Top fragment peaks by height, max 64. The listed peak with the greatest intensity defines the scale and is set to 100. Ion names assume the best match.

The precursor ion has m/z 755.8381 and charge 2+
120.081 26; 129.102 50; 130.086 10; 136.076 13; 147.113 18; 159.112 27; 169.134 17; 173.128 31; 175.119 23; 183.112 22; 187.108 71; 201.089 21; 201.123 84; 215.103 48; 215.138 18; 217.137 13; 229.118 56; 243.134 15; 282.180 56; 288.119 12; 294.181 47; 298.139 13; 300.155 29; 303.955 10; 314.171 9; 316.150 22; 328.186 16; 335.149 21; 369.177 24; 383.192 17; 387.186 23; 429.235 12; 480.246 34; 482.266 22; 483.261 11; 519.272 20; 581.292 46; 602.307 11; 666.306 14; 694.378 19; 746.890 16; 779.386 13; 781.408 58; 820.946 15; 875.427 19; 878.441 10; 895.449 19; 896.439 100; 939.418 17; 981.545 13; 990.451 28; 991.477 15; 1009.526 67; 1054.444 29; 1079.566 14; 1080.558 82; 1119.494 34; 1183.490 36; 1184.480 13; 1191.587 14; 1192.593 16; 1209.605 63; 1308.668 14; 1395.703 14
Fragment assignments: 175.119 -> y1 | 335.149 -> y2 | 519.272 -> y4 | 666.306 -> y5 | 779.386 -> y6 | 939.418 -> y7 | 1054.444 -> y8 | 1183.490 -> y9 | 215.103 -> b2 | 328.186 -> b3 | 602.307 -> y5-CH4SO | 875.427 -> y7-CH4SO | 990.451 -> y8-CH4SO | 1119.494 -> y9-CH4SO | 187.108 -> a2
Possible sequences:
1. DVIEDC(+57.02)LM(+15.99)ALC(+57.02)R - 99%
Molecular formula: C60H103N17O22S3
Monoisotopic mass: 1509.6626 Da
Explained intensity: 23%
Bond coverage: 9 of 11
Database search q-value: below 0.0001
Protein: Ryanodine receptor 1 (Ryr1, E9PZQ0)
Probable second peptide in the scan: LSVEALNSLTGEFK/2 at m/z 754.40, with 147.113 -> y1 | 201.123 -> b2 | 294.181 -> y2 | 429.235 -> b4 | 480.246 -> y4 | 581.292 -> y5 | 694.378 -> y6 | 781.408 -> y7 | 895.449 -> y8 | 1079.566 -> y10

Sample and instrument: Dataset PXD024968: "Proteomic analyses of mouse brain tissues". The sample was taken from Mus musculus. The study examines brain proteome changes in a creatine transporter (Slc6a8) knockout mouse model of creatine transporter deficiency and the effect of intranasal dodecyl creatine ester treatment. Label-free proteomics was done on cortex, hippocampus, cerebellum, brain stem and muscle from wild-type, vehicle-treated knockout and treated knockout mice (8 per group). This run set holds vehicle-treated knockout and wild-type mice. Digestion protease: trypsin. MS/MS on Q Exactive HF, fragmentation by HCD.